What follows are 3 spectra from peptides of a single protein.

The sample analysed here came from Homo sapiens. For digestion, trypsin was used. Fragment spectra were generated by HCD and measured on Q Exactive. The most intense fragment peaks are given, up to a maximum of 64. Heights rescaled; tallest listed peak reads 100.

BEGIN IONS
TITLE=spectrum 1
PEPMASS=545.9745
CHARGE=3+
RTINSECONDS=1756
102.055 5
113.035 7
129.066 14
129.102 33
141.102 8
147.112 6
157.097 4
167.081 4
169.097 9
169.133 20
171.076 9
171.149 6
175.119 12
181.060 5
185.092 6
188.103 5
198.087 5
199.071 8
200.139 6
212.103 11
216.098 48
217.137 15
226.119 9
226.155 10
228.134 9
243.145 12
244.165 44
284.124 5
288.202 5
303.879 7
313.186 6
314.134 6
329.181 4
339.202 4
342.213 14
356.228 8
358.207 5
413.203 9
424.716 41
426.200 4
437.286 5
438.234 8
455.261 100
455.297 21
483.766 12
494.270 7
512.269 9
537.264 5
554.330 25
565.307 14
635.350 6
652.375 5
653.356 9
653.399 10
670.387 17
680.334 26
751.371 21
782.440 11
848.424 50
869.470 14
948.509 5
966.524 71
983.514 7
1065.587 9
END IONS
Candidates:
#1 TNLNKVPSEVVPNPK | firm, 99%
Explained peaks: 102.055 = E immonium, 129.102 = y1-H2O, 147.112 = y1, 157.097 = internal PS-CO, 167.081 = internal PS-H2O, 185.092 = internal PS, 188.103 = a2, 198.087 = b2-H2O, 199.071 = b2-NH3, 212.103 = internal PN, 216.098 = b2, 226.155 = y2-H2O, 228.134 = y4²⁺, 243.145 = internal NK, 244.165 = y2, 314.134 = internal PSE, 329.181 = b3, 342.213 = internal NKV, 356.228 = internal LNK, 358.207 = y3, 413.203 = internal VPSE, 426.200 = b4-NH3, 438.234 = y4-NH3, 455.261 = y4, 455.297 = internal LNKV, 483.766 = y9²⁺, 512.269 = internal PSEVV, 554.330 = y5, 652.375 = b6-H2O, 653.356 = b6-NH3, 653.399 = y6, 670.387 = b6, 782.440 = y7, 869.470 = y8, 948.509 = y9-H2O, 966.524 = y9, 983.514 = b9, 1065.587 = y10

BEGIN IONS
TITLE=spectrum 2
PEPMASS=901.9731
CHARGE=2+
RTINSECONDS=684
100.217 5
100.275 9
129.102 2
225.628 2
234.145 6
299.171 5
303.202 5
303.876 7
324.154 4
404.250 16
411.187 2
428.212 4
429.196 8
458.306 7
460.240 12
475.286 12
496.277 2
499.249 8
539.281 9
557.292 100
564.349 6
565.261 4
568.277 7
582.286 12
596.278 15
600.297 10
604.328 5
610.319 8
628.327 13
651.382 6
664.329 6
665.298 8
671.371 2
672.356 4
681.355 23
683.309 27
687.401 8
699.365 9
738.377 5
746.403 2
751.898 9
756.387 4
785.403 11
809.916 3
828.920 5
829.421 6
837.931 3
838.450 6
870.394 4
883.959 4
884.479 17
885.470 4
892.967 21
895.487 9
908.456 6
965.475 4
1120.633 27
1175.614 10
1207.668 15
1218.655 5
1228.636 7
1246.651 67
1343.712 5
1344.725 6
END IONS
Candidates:
#1 GKDASHSPKGPLAPPESK | firm, 98%
Explained peaks: 129.102 = y1-H2O, 234.145 = y2, 324.154 = internal PPE, 411.187 = internal PPES, 460.240 = y4, 539.281 = y5-H2O, 557.292 = y5, 564.349 = internal PKGPLA, 596.278 = b6, 610.319 = y6-H2O, 628.327 = y6, 665.298 = b7-H2O, 672.356 = b14²⁺, 683.309 = b7, 751.898 = y15²⁺, 785.403 = b16²⁺, 828.920 = b17²⁺, 829.421 = b17²⁺ M+1, 892.967 = p-H2O²⁺, 895.487 = y9, 908.456 = b9, 965.475 = b10, 1120.633 = y11, 1175.614 = b12, 1207.668 = y12, 1218.655 = a13, 1228.636 = b13-H2O, 1246.651 = b13, 1343.712 = b14, 1344.725 = y13

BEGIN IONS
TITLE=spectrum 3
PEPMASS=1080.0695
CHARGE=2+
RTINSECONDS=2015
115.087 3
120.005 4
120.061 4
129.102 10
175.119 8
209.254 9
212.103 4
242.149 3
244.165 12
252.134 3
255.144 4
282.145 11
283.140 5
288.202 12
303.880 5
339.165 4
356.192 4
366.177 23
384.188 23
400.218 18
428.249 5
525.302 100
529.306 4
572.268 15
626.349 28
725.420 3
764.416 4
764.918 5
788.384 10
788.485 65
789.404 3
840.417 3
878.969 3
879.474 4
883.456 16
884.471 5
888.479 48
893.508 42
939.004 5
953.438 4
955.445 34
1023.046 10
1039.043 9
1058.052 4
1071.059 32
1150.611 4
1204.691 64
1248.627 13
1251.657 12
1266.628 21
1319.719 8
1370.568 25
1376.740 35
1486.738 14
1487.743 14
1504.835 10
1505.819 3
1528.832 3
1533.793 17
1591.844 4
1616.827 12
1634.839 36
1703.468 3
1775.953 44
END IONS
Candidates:
#1 GGPATPSSKGDPTLPAVTPPSPK | firm, 99%
Explained peaks: 129.102 = y1-H2O, 212.103 = b3, 244.165 = y2, 255.144 = a4, 282.145 = internal PPS, 283.140 = b4, 356.192 = a5, 366.177 = b5-H2O, 384.188 = b5, 400.218 = internal PSSK, 428.249 = y4, 525.302 = y5, 572.268 = internal PSSKGD, 626.349 = y6, 725.420 = y7, 840.417 = b10, 879.474 = y18-H2O²⁺, 888.479 = y18²⁺, 893.508 = y9, 939.004 = y19²⁺, 955.445 = b11, 1023.046 = y21²⁺, 1071.059 = p-H2O²⁺, 1204.691 = y12, 1248.627 = b14-H2O, 1266.628 = b14, 1319.719 = y13, 1376.740 = y14, 1504.835 = y15, 1533.793 = b17, 1616.827 = b18-H2O, 1634.839 = b18, 1775.953 = y18

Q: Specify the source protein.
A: Nascent polypeptide-associated complex subunit alpha, muscle-specific form (NACA, E9PAV3).